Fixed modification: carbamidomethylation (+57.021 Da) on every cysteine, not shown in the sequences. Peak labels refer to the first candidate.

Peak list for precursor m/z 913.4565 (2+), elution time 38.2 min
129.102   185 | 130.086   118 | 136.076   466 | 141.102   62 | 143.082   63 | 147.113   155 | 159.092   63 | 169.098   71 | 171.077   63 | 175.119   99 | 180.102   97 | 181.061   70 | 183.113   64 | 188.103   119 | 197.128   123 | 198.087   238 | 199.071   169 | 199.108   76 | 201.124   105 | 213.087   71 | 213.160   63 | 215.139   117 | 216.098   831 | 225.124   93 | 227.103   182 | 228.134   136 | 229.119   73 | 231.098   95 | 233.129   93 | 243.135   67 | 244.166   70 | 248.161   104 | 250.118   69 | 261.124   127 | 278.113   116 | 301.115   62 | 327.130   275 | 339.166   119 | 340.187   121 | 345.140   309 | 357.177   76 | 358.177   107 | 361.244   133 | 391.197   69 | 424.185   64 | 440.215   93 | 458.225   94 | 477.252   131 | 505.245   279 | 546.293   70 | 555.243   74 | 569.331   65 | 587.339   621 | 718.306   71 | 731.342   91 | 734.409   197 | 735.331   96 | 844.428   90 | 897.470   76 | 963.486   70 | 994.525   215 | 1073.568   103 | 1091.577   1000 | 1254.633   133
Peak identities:
1091.58 y9
216.10 b2
587.34 y5
136.08 Y immonium
345.14 b3
505.25 int. PPYF
327.13 b3-H2O
198.09 b2-H2O
994.53 y8
734.41 y6
129.10 y1-H2O
227.10 int. PE
199.07 b2-NH3
147.11 y1
228.13 int. LN
1254.63 y10
361.24 y3
261.12 int. YP
197.13 int. LT-H2O
340.19 int. PEL
188.10 a2
339.17 int. ELN-H2O
130.09 y1-NH3
215.14 int. LT
278.11 int. NY
358.18 int. YPP
248.16 y2
1073.57 y9-H2O
735.33 b6
231.10 int. TE
458.23 b4
233.13 int. YP-CO
440.22 b4-H2O
225.12 int. EL-H2O
731.34 int. PPYFPE
897.47 y7
199.11 int. PE-CO
357.18 int. ELN
555.24 b5-NH3
213.09 int. TE-H2O
718.31 b6-NH3
546.29 y9++
391.20 int. LNY
250.12 int. NY-CO
243.14 int. EL
569.33 y5-H2O
Suggested sequence: NTELNYPPYFPELTK
Confidence in the match: 0.99
PTMs: none; Backbone bonds with an ion: 12 of 14; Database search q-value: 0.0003; Precursor neutral mass: 1824.898 Da; Order not fixed by the main ion series: N1-T2, P11-E12

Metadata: Proteins were cut into peptides with trypsin. Instrument: Q Exactive (fragmentation by HCD).